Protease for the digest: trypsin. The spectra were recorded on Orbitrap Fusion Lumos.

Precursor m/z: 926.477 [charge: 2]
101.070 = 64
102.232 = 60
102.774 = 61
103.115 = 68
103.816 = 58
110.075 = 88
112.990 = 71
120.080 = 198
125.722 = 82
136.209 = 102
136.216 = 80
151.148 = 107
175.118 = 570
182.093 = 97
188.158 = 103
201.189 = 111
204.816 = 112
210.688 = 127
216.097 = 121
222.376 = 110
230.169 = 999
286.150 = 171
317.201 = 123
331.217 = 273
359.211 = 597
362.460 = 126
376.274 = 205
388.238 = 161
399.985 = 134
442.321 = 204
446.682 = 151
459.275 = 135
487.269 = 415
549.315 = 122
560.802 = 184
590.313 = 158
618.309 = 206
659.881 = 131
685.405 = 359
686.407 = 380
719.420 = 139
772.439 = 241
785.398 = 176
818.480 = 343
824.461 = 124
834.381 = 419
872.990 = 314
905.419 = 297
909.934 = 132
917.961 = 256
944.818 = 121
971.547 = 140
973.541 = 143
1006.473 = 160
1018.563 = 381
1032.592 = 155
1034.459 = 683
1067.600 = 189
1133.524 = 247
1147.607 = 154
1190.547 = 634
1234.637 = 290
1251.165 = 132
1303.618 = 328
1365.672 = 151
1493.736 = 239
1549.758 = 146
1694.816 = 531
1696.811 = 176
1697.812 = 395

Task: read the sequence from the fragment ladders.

The neutral mass is 1850.939 Da for the 2+ precursor at m/z 926.477.

Reading from the C-terminal end, the y series starts at water plus a proton (19.018):
y1 175.118: +156.100 = R
y? 549.315: +374.197 = a gap, not read here
y? 719.420: +170.105 = a gap that may be A + V, or G + L/I (this step gives no order)
y? 818.480: +99.060 = V
y? 1018.563: +200.083 = a gap that may be A + E (this step gives no order)
y? 1147.607: +129.044 = E
y? 1234.637: +87.030 = S
y? 1365.672: +131.035 = M
y? 1493.736: +128.064 = Q
From the final y ion to the full peptide (MH+): 358.21 = E with the terminal +229.16

Reading from the N-terminal end, the b series starts at a proton (1.007):
b1 359.211: +358.204 = E with the terminal +229.16
b2 487.269: +128.058 = Q
b3 618.309: +131.040 = M
b5 834.381: +216.072 = a gap that may be D + T, or E + S (this step gives no order)
b6 905.419: +71.038 = A
b7 1034.459: +129.040 = E
b8 1133.524: +99.065 = V
b9 1190.547: +57.023 = G
b? 1549.758: +359.211 = a gap, not read here
What remains between the final b ion and the whole peptide (MH+, less water)? 284.18 = a gap that may be Q + R (this step gives no order)

Given the precursor mass, the b ion at 1190.547 and the y ion at 549.315 break bonds that are 113.09 apart: L/I
Given the precursor mass, the b ion at 1549.758 and the y ion at 549.315 break bonds that are 246.12 apart: a gap that may be F + V, or M(+15.99) + V (this step gives no order)
Given the precursor mass, the b ion at 1549.758 and the y ion at 175.118 break bonds that are 128.08 apart: Q

What the steps support is [TMT6plex]-EQMSEAEVGL<246.12>QR; they leave the rest open. L stands for leucine or isoleucine, which have the same mass.

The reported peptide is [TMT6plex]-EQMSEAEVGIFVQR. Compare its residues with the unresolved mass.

246.12 = FV (calculated 246.137)
Whole peptide: calculated 1850.940 Da, measured 1850.939.

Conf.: secure
Assigned peaks:
mz,ion
175.118,y1
549.315,y4
719.420,y6
818.480,y7
1018.563,y9
1147.607,y10
1234.637,y11
1365.672,y12
1493.736,y13
359.211,b1
487.269,b2
618.309,b3
834.381,b5
905.419,b6
1034.459,b7
1133.524,b8
1190.547,b9
1549.758,b12
286.150,y2-NH3
331.217,a1
459.275,a2
590.313,a3
917.961,p-NH3(2+)
101.070,immonium Q
120.080,immonium F
230.169,cleaved tag